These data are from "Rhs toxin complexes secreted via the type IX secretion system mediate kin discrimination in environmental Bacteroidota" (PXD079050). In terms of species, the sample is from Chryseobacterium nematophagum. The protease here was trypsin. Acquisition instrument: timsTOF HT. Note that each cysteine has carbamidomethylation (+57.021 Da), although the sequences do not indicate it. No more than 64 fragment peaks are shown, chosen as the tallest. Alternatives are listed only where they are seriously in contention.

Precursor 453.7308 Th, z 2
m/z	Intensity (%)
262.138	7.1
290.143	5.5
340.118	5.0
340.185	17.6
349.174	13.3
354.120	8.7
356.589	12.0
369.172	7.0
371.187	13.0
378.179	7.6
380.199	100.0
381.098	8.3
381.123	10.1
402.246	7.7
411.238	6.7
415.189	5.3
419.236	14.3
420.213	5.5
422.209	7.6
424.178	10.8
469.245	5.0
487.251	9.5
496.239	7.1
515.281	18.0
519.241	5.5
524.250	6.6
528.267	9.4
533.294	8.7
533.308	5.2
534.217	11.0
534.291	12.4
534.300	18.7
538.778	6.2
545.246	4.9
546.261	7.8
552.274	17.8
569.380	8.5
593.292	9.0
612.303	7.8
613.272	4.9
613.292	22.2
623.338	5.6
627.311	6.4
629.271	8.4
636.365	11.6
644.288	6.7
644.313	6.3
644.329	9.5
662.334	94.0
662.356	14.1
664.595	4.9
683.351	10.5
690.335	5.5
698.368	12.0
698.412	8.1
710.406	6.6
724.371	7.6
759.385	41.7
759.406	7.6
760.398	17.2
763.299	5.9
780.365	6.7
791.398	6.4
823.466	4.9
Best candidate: FPELASDK
Estimated confidence: very strong
Lower-ranked matches: -
Calculated mass: 905.4494 Da
Precursor error: -2.6 ppm
Backbone bonds with an ion: 6 of 7
Order taken from the database: D7-K8
Identified fragments:
mz,ion
380.199,y7^2+
662.334,y6
759.385,y7
515.281,y5-H2O
340.185,int PEL
349.174,y3
371.187,y7-H2O^2+
487.251,b4
644.329,y6-H2O
533.294,y5
262.138,y2
627.311,b6-H2O
420.213,y4
469.245,b4-H2O